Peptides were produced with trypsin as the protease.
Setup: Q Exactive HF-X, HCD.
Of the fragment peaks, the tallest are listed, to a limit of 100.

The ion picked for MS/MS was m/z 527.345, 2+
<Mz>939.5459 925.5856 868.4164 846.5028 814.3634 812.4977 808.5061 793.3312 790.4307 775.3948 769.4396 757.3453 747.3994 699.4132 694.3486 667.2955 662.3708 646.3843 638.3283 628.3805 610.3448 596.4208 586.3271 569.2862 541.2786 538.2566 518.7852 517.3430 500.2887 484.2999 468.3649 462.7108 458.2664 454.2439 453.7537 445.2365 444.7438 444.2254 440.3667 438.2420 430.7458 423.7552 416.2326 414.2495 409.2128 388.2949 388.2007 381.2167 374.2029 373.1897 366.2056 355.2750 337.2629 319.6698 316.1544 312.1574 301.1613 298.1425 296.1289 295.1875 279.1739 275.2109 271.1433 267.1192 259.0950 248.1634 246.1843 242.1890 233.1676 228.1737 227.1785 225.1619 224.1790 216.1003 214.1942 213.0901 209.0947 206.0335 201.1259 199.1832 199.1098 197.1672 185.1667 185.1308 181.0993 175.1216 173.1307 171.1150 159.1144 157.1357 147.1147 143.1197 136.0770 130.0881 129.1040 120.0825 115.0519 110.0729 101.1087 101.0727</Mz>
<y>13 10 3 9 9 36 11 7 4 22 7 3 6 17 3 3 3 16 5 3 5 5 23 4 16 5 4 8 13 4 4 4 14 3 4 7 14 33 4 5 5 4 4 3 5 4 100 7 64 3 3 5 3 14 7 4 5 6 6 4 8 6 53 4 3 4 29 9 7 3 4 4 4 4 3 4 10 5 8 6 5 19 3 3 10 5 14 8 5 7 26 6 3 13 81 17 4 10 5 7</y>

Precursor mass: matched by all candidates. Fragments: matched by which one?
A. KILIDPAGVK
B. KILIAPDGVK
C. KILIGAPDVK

C - KILIGAPDVK. Matched ions (b and y): 9 for A, 9 for B and 11 for C.

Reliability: 0.99
Fragment assignments:
- y_1-H2O, 129.10
- y_8, 812.50
- y_2, 246.18
- y_1, 147.11
- y_6, 586.33
- y_7, 699.41
- y_4, 458.27
- y_1-NH3, 130.09
- b_8, 808.51
- y_9, 925.59
- b_2, 242.19
- b_6, 596.42
- b_3, 355.28
- a_1, 101.11
- b_2-H2O, 224.18
- a_4, 440.37
- b_4, 468.36
- PDV internal, 312.16
- b_2-NH3, 225.16
- y_2-H2O, 228.17
- a_2, 214.19
- b_3-H2O, 337.26